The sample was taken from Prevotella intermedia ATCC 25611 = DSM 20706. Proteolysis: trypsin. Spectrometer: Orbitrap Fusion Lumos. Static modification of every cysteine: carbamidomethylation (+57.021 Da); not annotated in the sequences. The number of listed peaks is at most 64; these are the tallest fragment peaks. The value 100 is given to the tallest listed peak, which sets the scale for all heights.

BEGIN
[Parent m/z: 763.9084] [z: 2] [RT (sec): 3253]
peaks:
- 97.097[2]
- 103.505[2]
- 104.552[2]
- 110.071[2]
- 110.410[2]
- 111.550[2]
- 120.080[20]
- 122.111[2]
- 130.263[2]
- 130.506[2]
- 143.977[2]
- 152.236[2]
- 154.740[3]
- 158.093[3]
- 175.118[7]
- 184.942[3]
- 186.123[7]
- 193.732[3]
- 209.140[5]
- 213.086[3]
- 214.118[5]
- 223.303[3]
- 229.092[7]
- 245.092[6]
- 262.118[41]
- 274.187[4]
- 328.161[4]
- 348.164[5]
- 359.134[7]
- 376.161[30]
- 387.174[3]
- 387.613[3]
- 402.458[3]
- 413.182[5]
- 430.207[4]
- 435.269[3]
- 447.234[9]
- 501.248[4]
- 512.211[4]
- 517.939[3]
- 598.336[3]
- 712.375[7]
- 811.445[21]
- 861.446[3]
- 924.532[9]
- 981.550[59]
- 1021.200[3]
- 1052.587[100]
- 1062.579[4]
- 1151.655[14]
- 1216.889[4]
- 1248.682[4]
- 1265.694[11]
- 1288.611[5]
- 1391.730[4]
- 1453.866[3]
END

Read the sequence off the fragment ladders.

Precursor m/z 763.9084, charge 2+, neutral mass 1525.802 Da.

The y series is read from the C-terminus and starts from water plus a proton (19.018):
y1 175.118: +156.100 = R
y3 435.269: +260.151 = perhaps F + L/I (order unknown)
y4 598.336: +163.067 = Y
y5 712.375: +114.039 = N
y6 811.445: +99.070 = V
y7 924.532: +113.087 = L/I
y8 981.550: +57.018 = G
y9 1052.587: +71.037 = A
y10 1151.655: +99.068 = V
y11 1265.694: +114.039 = N
The gap from the last y ion to the whole peptide (MH+) is 261.12, which corresponds to perhaps F + N (order unknown)

Beginning at a proton (1.007), read the b ions from the N-terminus:
b2 262.118: +261.111 = perhaps F + N (order unknown)
b3 376.161: +114.043 = N

Result: <gap 261.111>NVAGLVNY<gap 260.151>R, incomplete where a mass is shown. Each L may be isoleucine.

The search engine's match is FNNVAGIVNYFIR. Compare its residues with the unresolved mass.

261.111 Da is FN, whose residues add up to 261.111.
260.151 Da is FI, whose residues add up to 260.152.
Whole peptide: calculated 1525.804 Da, measured 1525.802.

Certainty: 99%
What each peak is: 120.080 -> immonium F; 158.093 -> y1-NH3; 175.118 -> y1; 186.123 -> internal NV-CO; 214.118 -> internal NV; 229.092 -> internal NN; 245.092 -> b2-NH3; 262.118 -> b2; 328.161 -> internal NNV; 348.164 -> a3; 359.134 -> b3-NH3; 376.161 -> b3; 435.269 -> y3; 598.336 -> y4; 712.375 -> y5; 811.445 -> y6; 924.532 -> y7; 981.550 -> y8; 1052.587 -> y9; 1151.655 -> y10; 1248.682 -> y11-NH3; 1265.694 -> y11